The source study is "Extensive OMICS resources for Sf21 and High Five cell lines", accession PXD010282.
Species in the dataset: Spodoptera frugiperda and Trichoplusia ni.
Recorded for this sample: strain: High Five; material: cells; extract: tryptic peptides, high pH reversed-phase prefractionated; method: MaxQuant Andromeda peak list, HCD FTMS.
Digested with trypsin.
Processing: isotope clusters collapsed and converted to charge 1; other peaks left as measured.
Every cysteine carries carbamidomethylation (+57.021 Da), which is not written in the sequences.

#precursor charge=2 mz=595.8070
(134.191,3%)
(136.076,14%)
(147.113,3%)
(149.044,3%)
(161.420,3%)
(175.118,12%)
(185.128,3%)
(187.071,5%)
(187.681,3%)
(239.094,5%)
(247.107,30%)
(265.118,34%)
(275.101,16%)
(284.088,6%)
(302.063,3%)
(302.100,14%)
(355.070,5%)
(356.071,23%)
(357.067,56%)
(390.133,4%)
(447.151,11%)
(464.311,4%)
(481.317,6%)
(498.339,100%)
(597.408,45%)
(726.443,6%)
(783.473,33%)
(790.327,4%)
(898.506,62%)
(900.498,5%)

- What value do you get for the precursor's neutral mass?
  1189.599 Da, found by subtracting 1.00728 from the m/z and multiplying the difference by 2.

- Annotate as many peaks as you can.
  y1: 175.118
y4: 498.339
y5: 597.408
y6: 726.443
y7: 783.473
y8: 898.506
b7: 790.327
y4-NH3: 481.317
b2-H2O: 275.101
b3-H2O: 390.133
b4-H2O: 447.151
a2: 265.118
int. GE: 187.071
int. DGE-H2O: 284.088
int. DGE: 302.100
imm. Y: 136.076

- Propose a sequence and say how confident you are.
  EYDGEVPLIR, probability 0.99

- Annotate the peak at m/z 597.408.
  m/z 597.408, ion y5, the last 5 residues (VPLIR), charge 1+.